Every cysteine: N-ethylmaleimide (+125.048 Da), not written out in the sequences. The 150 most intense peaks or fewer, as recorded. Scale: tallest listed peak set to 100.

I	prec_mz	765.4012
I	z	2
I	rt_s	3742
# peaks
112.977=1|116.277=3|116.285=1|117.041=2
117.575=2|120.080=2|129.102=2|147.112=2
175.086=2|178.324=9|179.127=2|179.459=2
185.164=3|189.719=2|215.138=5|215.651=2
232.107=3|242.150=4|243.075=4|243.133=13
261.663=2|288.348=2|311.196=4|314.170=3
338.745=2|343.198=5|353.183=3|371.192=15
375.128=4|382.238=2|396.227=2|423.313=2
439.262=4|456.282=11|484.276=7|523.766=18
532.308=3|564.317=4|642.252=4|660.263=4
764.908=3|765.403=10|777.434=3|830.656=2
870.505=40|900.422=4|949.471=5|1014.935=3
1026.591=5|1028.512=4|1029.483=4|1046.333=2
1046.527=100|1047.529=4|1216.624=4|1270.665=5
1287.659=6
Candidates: {"LEAGLPGDNVGFNVK": "very strong"}
Molecular formula: C68H108N18O22
Calculated monoisotopic mass: 1528.7886 Da
Error: -0.5 ppm
Matched intensity: 63%
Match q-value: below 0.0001
Observed mass: 1528.788 Da
Marked peaks: y(1) (147.112); y(5) (564.317); y(7) (777.434); y(9) (949.471); y(10) (1046.527); y(10)²⁺ (523.766); y(12) (1216.624); y(13) (1287.659); b(2) (243.133); b(3) (314.170); b(4) (371.192); b(5) (484.276); y(1)-H2O (129.102); y(3)-NH3 (343.198); y(10)-H2O (1028.512); y(10)-NH3 (1029.483); b(4)-H2O (353.183); a(2) (215.138); a(5) (456.282); prec²⁺ (765.403); internal AGL (242.150); F immonium (120.080); y(10) iso1 (1047.529)

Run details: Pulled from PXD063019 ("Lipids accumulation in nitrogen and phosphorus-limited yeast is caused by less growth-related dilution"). Species listed for the study: Yarrowia lipolytica and Rhodotorula toruloides. Sample details: strain: IFO0880; material: cells; method: label-free data-dependent acquisition, Orbitrap Fusion Lumos. Digestion of the proteins employed trypsin. The data were collected using HCD fragmentation.